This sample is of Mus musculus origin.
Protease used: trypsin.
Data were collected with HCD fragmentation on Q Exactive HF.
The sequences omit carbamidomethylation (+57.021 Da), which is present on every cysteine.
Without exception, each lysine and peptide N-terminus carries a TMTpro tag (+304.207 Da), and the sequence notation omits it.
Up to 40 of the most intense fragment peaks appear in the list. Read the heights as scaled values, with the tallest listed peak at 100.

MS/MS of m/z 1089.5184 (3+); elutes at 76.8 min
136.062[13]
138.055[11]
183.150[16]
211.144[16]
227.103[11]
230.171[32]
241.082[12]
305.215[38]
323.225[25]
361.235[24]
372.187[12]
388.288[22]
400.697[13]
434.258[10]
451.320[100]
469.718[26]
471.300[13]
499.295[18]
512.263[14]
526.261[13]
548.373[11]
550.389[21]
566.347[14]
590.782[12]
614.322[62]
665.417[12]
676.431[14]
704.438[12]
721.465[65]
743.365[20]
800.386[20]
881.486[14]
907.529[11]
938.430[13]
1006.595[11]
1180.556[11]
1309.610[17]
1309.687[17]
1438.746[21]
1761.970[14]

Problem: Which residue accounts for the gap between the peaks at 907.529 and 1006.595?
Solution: The two peaks differ by 99.066; this matches valine (V), residue mass 99.068.

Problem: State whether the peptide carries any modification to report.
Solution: Yes. Modification(s): phosphorylation on S6 and phosphorylation on S7.

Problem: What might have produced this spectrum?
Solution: {"GHDEGS(+79.97)S(+79.97)LEEPLIESSEVADNRK": "90%"}

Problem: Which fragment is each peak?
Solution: 451.320 = y1, 721.465 = y3, 614.322 = b3, 305.215 = whole tag, 361.235 = y3^2, 1438.746 = y10, 743.365 = b4, 800.386 = b5, 499.295 = b2, 183.150 = internal PL-28, 211.144 = internal PL, 881.486 = y13^2, 1761.970 = y13, 400.697 = b5^2, 471.300 = a2, 372.187 = b4^2, 704.438 = y3-17, 1006.595 = y6, 907.529 = y5, 227.103 = internal EP

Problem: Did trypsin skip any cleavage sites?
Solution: 1 missed, following R22.